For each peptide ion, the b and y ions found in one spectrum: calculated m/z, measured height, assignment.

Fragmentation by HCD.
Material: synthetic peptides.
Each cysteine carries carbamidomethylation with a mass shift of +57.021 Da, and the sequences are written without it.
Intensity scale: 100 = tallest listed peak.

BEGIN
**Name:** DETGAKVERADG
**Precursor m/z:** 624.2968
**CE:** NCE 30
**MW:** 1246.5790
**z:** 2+
#;MZ;Rel. Int.;Annotation
1;191.066;39;y2
2;245.077;26;b2
3;262.103;27;y3
4;423.227;13;y8(2+)
5;451.738;22;y9(2+)
6;493.749;34;b9(2+)
7;502.262;97;y10(2+)
8;529.267;47;b10(2+)
9;547.247;25;y5
10;566.783;44;y11(2+)
11;586.781;100;b11(2+)
12;646.315;81;y6
13;774.410;44;y7
14;845.448;17;y8
15;902.469;26;y9
16;986.490;13;b9
17;1003.517;25;y10
END

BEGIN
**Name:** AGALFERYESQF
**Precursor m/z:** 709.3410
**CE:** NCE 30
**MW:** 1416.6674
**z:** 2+
#;MZ;Rel. Int.;Annotation
1;129.066;20;b2
2;166.086;47;y1
3;200.103;96;b3
4;294.145;13;y2
5;313.187;32;b4
6;381.177;10;y3
7;460.255;8;b5
8;519.256;8;b9(2+)
9;562.772;5;b10(2+)
10;589.298;4;b6
11;745.399;22;b7
12;829.384;29;y6
13;908.462;19;b8
14;958.427;48;y7
15;1037.505;74;b9
16;1105.495;100;y8
17;1124.537;43;b10
18;1218.579;21;y9
19;1252.596;21;b11
END

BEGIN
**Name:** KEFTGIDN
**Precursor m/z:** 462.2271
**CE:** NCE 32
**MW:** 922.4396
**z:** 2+
#;MZ;Rel. Int.;Annotation
1;133.061;100;y1
2;248.088;47;y2
3;258.145;10;b2
4;405.213;28;b3
5;506.261;9;b4
6;563.282;43;b5
7;676.366;28;b6
8;791.393;31;b7
END

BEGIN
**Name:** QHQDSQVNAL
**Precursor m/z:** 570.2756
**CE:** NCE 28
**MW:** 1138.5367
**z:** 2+
#;MZ;Rel. Int.;Annotation
1;132.102;19;y1
2;203.139;47;y2
3;266.125;10;b2
4;298.625;2;b5(2+)
5;317.182;22;y3
6;362.654;26;b6(2+)
7;394.183;7;b3
8;412.188;33;b7(2+)
9;416.250;5;y4
10;469.210;57;b8(2+)
11;504.728;29;b9(2+)
12;509.210;7;b4
13;596.242;17;b5
14;724.301;100;b6
15;823.369;77;b7
16;937.412;28;b8
17;1008.449;14;b9
END

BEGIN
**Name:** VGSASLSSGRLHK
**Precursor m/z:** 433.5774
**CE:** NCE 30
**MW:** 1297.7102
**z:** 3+
#;MZ;Rel. Int.;Annotation
1;147.113;12;y1
2;157.097;26;b2
3;244.129;4;b3
4;284.172;7;y2
5;349.209;1;y6(2+)
6;392.725;9;y7(2+)
7;397.256;2;y3
8;449.267;11;y8(2+)
9;492.783;33;y9(2+)
10;508.280;1;b11(2+)
11;528.301;20;y10(2+)
12;571.817;34;y11(2+)
13;576.810;1;b12(2+)
14;600.328;100;y12(2+)
15;610.378;9;y5
16;697.410;22;y6
17;784.442;67;y7
18;897.526;16;y8
19;984.559;15;y9
20;1015.553;2;b11
21;1055.596;2;y10
END

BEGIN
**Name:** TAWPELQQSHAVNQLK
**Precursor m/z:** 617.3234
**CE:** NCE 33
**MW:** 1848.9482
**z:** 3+
#;MZ;Rel. Int.;Annotation
1;147.113;10;y1
2;173.092;13;b2
3;260.197;6;y2
4;359.171;8;b3
5;388.255;3;y3
6;405.235;1;y7(2+)
7;502.298;8;y4
8;512.780;3;y9(2+)
9;576.810;4;y10(2+)
10;601.367;5;y5
11;633.352;22;y11(2+)
12;672.404;9;y6
13;697.873;11;y12(2+)
14;746.399;100;y13(2+)
15;809.463;8;y7
16;839.439;9;y14(2+)
17;896.495;10;y8
18;1024.553;6;y9
19;1152.612;4;y10
20;1265.696;3;y11
END

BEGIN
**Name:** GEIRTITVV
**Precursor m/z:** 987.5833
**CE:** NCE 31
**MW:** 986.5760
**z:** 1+
#;MZ;Rel. Int.;Annotation
1;300.155;3;b3
2;456.257;16;b4
3;557.304;7;b5
4;670.388;3;b6
5;688.435;4;y6
6;771.436;5;b7
7;801.519;100;y7
8;870.504;15;b8
END

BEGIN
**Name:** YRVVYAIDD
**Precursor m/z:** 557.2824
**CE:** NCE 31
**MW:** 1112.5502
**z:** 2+
#;MZ;Rel. Int.;Annotation
1;134.045;21;y1
2;249.072;70;y2
3;320.172;3;b2
4;362.156;4;y3
5;376.708;5;b6(2+)
6;419.240;3;b3
7;518.309;14;b4
8;681.372;25;b5
9;752.409;100;b6
10;865.493;58;b7
11;980.520;11;b8
END

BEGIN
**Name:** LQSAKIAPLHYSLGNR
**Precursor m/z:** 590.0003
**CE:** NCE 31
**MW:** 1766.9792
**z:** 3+
#;MZ;Rel. Int.;Annotation
1;175.119;8;y1
2;242.150;40;b2
3;289.162;1;y2
4;329.182;8;b3
5;346.183;12;y3
6;355.185;1;y6(2+)
7;405.248;3;b8(2+)
8;423.714;47;y7(2+)
9;459.267;11;y4
10;480.257;2;y8(2+)
11;528.314;4;b5
12;528.783;31;y9(2+)
13;530.319;19;b10(2+)
14;546.299;82;y5
15;564.301;32;y10(2+)
16;611.851;4;b11(2+)
17;620.844;15;y11(2+)
18;641.398;6;b6
19;655.367;3;b12(2+)
20;684.891;23;y12(2+)
21;709.363;100;y6
22;711.909;1;b13(2+)
23;712.435;10;b7
24;720.410;13;y13(2+)
25;740.420;2;b14(2+)
26;763.926;57;y14(2+)
27;809.488;4;b8
28;827.955;5;y15(2+)
29;846.422;22;y7
30;922.572;25;b9
31;959.506;5;y8
32;1056.558;39;y9
33;1127.596;22;y10
34;1240.680;8;y11
END